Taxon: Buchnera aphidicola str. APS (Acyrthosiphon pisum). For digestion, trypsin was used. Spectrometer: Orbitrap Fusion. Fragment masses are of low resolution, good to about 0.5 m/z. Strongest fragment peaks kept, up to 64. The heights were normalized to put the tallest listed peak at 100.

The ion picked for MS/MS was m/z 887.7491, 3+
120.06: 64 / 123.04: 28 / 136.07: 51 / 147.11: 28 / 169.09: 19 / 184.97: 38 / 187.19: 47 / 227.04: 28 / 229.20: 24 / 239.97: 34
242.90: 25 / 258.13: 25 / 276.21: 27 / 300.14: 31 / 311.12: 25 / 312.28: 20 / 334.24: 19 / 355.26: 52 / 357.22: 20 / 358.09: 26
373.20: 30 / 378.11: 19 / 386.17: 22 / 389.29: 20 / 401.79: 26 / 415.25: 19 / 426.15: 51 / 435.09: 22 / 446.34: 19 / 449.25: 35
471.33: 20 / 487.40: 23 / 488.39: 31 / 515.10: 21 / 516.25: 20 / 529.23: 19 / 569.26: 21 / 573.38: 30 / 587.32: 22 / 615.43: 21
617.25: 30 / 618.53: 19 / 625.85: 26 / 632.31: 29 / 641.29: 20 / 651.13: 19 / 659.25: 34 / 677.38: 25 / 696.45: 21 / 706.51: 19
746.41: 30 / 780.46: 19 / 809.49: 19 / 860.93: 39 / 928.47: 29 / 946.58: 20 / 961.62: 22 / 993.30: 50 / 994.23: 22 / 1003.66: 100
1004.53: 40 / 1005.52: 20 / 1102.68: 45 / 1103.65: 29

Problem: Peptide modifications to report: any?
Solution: Yes, the peptide is modified: oxidation on M13.

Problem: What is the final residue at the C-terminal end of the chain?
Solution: Lysine, written K.

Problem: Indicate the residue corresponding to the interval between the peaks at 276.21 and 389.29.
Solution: That is a gap of 113.08, so it matches leucine or isoleucine (L/I) (residue mass 113.08).

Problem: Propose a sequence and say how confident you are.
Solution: GEFDDLPEQAFYM[+15.9949]VGSIEEVIEK (prob. 99%)

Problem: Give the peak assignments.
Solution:
120.06  immonium F
136.07  immonium Y
147.11  y1
169.09  b2-H2O
187.19  b2
276.21  y2
334.24  b3
389.29  y3
449.25  b4
471.33  y4-NH3
488.39  y4
677.38  b6
746.41  y6 or a7
780.46  y13(2+) or b13(2+)
946.58  y8
993.30  y17(2+)
1003.66  y9
1004.53  y9+i
1102.68  y10
1103.65  y10+i